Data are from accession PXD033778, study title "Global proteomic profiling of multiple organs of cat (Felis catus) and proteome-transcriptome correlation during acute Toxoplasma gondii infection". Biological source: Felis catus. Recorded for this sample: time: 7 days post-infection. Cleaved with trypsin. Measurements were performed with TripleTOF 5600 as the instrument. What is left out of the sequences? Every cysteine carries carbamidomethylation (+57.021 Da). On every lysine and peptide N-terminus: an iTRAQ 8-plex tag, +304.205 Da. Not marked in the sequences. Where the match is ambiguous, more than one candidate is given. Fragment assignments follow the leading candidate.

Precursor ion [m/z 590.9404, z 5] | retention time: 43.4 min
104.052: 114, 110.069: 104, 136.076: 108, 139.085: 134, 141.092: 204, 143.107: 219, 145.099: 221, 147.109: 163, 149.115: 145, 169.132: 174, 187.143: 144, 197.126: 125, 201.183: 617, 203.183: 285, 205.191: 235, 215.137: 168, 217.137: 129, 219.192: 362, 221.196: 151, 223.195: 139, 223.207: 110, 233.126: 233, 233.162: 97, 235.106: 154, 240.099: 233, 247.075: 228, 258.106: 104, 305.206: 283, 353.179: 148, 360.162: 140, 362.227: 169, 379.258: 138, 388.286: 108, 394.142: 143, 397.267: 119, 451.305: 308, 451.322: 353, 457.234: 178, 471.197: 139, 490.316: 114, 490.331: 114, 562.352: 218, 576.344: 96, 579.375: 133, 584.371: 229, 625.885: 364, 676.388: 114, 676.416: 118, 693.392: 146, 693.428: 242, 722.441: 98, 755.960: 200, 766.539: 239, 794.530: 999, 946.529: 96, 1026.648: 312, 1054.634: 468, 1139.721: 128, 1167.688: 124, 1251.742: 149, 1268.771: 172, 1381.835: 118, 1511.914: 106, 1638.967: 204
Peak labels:
- y1 +K, 451.32
- y2 +Q, 579.38
- y3 +N, 693.43
- b1 +G, 362.23
- b2 +K, 794.53
- b4 +PY, 1054.63
- b5(2+) +L, 584.37
- b6 +T, 1268.77
- b8(2+) +LE, 755.96
- b9 +Q, 1638.97
- y2-NH3, 562.35
- y3-NH3, 676.39
- b6-NH3, 1251.74
- b6-H2O(2+), 625.89
- a2, 766.54
- a4, 1026.65
- internal MDF, 394.14
- Imm-M, 104.05
- Imm-Y, 136.08
ID: GKPYLTLEQLMDFINQK [confident, 99%]
Calculated monoisotopic mass: 2949.6766 Da | Share of listed intensity explained: 39% | Cleavages seen: 10 of 16 | Protein match: 1-phosphatidylinositol 4,5-bisphosphate phosphodiesterase (PLCB3, A0ABI8ANY7) | Neutral mass: 2949.666 Da | Order not shown by the fragments: P3-Y4, L7-E8, L10-I14